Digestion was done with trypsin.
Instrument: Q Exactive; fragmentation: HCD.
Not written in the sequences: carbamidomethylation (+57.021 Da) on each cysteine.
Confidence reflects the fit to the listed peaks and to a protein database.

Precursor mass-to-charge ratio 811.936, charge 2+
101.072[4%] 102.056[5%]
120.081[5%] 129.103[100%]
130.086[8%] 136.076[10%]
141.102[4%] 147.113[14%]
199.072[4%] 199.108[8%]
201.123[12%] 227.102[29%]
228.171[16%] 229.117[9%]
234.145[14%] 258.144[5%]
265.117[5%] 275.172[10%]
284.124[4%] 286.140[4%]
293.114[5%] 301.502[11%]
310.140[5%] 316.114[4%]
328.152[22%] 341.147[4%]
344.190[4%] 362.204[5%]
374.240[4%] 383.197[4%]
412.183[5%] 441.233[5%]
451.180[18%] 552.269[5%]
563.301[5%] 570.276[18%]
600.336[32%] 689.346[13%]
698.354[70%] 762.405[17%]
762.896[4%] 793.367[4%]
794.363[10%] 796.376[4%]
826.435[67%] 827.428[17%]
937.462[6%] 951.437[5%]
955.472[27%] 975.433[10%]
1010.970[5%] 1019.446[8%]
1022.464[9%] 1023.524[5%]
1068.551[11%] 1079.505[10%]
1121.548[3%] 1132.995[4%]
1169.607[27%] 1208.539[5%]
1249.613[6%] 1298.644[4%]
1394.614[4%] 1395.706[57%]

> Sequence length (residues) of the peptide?
Its length is 14 residues.

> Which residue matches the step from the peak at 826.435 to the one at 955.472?
The match is glutamate (E): gap 129.037, residue mass 129.043.

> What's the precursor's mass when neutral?
It is 1621.857 Da, since (m/z − 1.00728) × 2 gives that value.

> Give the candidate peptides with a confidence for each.
VKPETIEPEPEVQK - 99%

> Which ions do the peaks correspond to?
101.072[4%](Imm-Q) 102.056[5%](Imm-E)
120.081[5%](?) 129.103[100%](y1-H2O+)
130.086[8%](y1-NH3+) 136.076[10%](?)
141.102[4%](?) 147.113[14%](y1+)
199.072[4%](?) 199.108[8%](int. PE-CO)
201.123[12%](int. EV-CO) 227.102[29%](int. PE)
228.171[16%](b2+) 229.117[9%](int. EV)
234.145[14%](?) 258.144[5%](y2-NH3+)
265.117[5%](?) 275.172[10%](y2+)
284.124[4%](?) 286.140[4%](?)
293.114[5%](?) 301.502[11%](?)
310.140[5%](int. PET-H2O) 316.114[4%](?)
328.152[22%](int. PET) 341.147[4%](?)
344.190[4%](?) 362.204[5%](?)
374.240[4%](y3+) 383.197[4%](?)
412.183[5%](?) 441.233[5%](int. PETI)
451.180[18%](?) 552.269[5%](int. PEPEV)
563.301[5%](?) 570.276[18%](int. PETIE)
600.336[32%](y5+) 689.346[13%](y12-H2O++)
698.354[70%](y12++) 762.405[17%](y13++)
762.896[4%](?) 793.367[4%](?)
794.363[10%](?) 796.376[4%](?)
826.435[67%](y7+) 827.428[17%](?)
937.462[6%](y8-H2O+) 951.437[5%](?)
955.472[27%](y8+) 975.433[10%](?)
1010.970[5%](?) 1019.446[8%](?)
1022.464[9%](?) 1023.524[5%](b9+)
1068.551[11%](y9+) 1079.505[10%](?)
1121.548[3%](?) 1132.995[4%](?)
1169.607[27%](y10+) 1208.539[5%](?)
1249.613[6%](b11+) 1298.644[4%](y11+)
1394.614[4%](?) 1395.706[57%](y12+)

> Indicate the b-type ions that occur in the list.
b2, b9 and b11.

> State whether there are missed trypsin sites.
Zero.

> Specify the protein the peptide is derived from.
BEN domain-containing protein 5 (BEND5, A0A3Q3AUN0, Gallus gallus), residues 393 to 406.

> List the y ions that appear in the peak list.
y1, y2, y3, y5, y7, y8, y9, y10, y11, y12 and y13.